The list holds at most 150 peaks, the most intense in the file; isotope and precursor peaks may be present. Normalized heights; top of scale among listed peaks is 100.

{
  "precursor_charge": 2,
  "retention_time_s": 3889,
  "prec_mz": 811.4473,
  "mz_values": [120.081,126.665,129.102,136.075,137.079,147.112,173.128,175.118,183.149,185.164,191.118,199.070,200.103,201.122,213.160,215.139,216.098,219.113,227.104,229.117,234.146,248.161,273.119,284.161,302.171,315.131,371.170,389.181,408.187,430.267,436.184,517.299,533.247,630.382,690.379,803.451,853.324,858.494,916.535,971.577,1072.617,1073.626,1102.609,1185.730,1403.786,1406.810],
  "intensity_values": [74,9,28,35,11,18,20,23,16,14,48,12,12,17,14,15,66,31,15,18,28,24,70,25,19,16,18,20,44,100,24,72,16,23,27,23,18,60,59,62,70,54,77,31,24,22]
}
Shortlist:
- AFTSLMLDLISPVSK (confidence 99%)
Modified residues: none
Chemical formula: C74H124N16O22S
Monoisotopic mass: 1620.8797 Da
Share of listed intensity explained: 50%
Species: Pseudoramibacter alactolyticus
Observed mass: 1620.880 Da
Identified fragments: 147.112 = y1, 234.146 = y2, 430.267 = y4, 517.299 = y5, 630.382 = y6, 858.494 = y8, 971.577 = y9, 1102.609 = y10, 1403.786 = y13, 219.113 = b2, 129.102 = y1-H2O, 389.181 = b4-H2O, 191.118 = a2, 173.128 = internal-SL-CO, 201.122 = internal-SL, 229.117 = internal-LD, 284.161 = internal-SPV, 302.171 = internal-TSL, 120.081 = immonium F

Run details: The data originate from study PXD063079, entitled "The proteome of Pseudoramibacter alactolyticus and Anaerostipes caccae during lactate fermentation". The study covers Anaerostipes caccae and Pseudoramibacter alactolyticus. Conditions of this sample: material: cells; time: mid-exponential phase. For digestion, trypsin was used. Data were collected with HCD fragmentation on Q Exactive.